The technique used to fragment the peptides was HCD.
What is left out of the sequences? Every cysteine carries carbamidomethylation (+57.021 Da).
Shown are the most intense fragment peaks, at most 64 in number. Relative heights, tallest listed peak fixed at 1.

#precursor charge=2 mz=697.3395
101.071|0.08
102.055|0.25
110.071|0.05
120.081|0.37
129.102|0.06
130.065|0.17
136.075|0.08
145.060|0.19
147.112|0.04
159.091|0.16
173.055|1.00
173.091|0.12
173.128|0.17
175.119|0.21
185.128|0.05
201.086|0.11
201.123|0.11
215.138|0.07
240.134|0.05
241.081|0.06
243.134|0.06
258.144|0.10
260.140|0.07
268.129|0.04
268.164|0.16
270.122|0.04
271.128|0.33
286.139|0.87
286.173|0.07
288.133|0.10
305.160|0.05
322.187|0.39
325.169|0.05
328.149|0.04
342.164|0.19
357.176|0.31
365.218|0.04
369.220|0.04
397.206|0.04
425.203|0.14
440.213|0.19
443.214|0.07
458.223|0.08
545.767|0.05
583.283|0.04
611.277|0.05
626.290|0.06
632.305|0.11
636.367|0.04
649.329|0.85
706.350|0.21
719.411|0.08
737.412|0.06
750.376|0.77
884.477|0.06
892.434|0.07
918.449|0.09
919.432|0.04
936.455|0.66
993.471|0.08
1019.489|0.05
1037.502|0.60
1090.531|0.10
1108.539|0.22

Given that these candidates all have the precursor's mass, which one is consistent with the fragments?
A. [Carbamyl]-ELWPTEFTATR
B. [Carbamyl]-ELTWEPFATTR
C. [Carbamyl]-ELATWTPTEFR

Best fit: C

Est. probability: 99%
Interpreted peaks: imm. E (102.06) | imm. F (120.08) | a1 (145.06) | imm. W (159.09) | b1 (173.06) | internal-AT (173.09) | y1 (175.12) | internal-LA (185.13) | a2 (258.14) | internal-TW-CO (260.14) | b2-H2O (268.13) | internal-TW-H2O (270.12) | b2 (286.14) | internal-TW (288.13) | y2-NH3 (305.16) | y2 (322.19) | y5^2 (325.17) | internal-PTE (328.15) | b3 (357.18) | b4-H2O (440.21) | b4 (458.22) | y9-H2O^2 (545.77) | b5-H2O (626.29) | y5-NH3 (632.31) | y5 (649.33) | y6 (750.38) | y7-H2O (918.45) | y7-NH3 (919.43) | y7 (936.46) | y8-H2O (1019.49) | y8 (1037.50) | y9-H2O (1090.53) | y9 (1108.54)